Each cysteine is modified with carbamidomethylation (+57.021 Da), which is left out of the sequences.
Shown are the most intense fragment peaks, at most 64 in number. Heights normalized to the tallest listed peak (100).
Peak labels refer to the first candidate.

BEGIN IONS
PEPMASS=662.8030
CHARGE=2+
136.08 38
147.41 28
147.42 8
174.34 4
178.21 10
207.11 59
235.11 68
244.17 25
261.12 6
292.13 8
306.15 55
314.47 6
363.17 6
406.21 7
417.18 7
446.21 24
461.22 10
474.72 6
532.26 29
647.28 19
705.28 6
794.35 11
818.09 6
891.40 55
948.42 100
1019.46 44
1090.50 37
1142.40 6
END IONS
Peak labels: y2 = 244.17; y4 = 461.22; y5 = 532.26; y6 = 647.28; y7 = 794.35; y8 = 891.40; y8++ = 446.21; y9 = 948.42; y9++ = 474.72; y10 = 1019.46; y11 = 1090.50; b2 = 235.11; b3 = 306.15; a2 = 207.11; int. GPFD = 417.18; immonium Y = 136.08
Interpretation: YAAAGPFDAGCPK (0.99)
Modifications: only the fixed ones; Calculated monoisotopic mass: 1323.5918 Da; Explained intensity: 85%; Protein match: Hemolin (LOC113507179, A0A7E5WY89); Location: 1262-1274; Species: Trichoplusia ni; Stretches of unproven order: Y1-A2, G10-C11, P12-K13

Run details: The study covers Spodoptera frugiperda and Trichoplusia ni. Experimental condition: strain: High Five; material: cells; extract: tryptic peptides, high pH reversed-phase prefractionated; method: MaxQuant Andromeda peak list, HCD FTMS. Proteins were cut into peptides with trypsin. Note that fragments of known charge are reported as if singly charged.